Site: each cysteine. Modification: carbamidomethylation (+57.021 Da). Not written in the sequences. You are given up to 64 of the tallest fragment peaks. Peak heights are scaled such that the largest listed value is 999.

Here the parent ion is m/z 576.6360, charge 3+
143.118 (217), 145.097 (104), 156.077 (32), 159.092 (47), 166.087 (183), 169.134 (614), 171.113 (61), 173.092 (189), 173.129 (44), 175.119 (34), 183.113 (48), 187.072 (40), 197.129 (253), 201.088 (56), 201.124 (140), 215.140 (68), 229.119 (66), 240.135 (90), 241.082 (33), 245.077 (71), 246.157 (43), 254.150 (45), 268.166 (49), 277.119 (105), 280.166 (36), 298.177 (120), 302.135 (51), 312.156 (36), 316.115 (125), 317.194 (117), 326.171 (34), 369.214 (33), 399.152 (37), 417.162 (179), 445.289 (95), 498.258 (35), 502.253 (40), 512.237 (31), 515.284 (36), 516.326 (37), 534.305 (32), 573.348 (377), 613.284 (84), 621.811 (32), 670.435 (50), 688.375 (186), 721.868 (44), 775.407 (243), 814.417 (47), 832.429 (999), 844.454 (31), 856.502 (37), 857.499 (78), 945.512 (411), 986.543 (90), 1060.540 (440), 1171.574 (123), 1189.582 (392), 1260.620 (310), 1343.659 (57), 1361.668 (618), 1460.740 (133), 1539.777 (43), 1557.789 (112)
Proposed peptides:
#1 GLPVTAEDLGSDGAKAAR, near certain
Mods: none | Calculated mass: 1726.8850 Da | Mass error: +0.7 ppm | Matched intensity: 86% | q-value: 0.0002 | Species: Caenorhabditis elegans | Order not fixed by the main ion series: G1-L2
Fragment assignments: 143.118 = a2, 145.097 = int TA-CO, 169.134 = int PV-CO, 171.113 = b2, 173.092 = int TA, 173.129 = int VT-CO, 175.119 = y1, 183.113 = int VT-H2O, 197.129 = int PV, 201.088 = int AE, 201.124 = int VT, 229.119 = int DL, 245.077 = int ED, 246.157 = y2, 268.166 = b3, 280.166 = int PVT-H2O, 298.177 = int PVT, 302.135 = int TAE, 316.115 = int AED, 317.194 = y3, 369.214 = int PVTA, 417.162 = int TAED, 445.289 = y4, 498.258 = int PVTAE, 516.326 = y5, 573.348 = y6, 613.284 = int PVTAED, 621.811 = y13-H2O²⁺, 688.375 = y7, 721.868 = y15-H2O²⁺, 775.407 = y8, 814.417 = y9-H2O, 832.429 = y9, 945.512 = y10, 1060.540 = y11, 1171.574 = y12-H2O, 1189.582 = y12, 1260.620 = y13, 1343.659 = y14-H2O, 1361.668 = y14, 1460.740 = y15, 1539.777 = y16-H2O, 1557.789 = y16

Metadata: Species of origin: Caenorhabditis elegans. Recorded for this sample: strain: syp-4::ha(ie29); gfp::cosa-1(meIs8); genotype: HA-tagged SYP-4, GFP-tagged COSA-1; material: meiotic nuclei from germline; time: young adult (48 hours after L1); medium: peptone-enriched nematode growth medium with E. coli OP50; treatment: bait: anti-HA antibody (SYP-4::HA); extract: anti-HA immunoprecipitation, in-gel digestion. The enzyme used for digestion was chymotrypsin.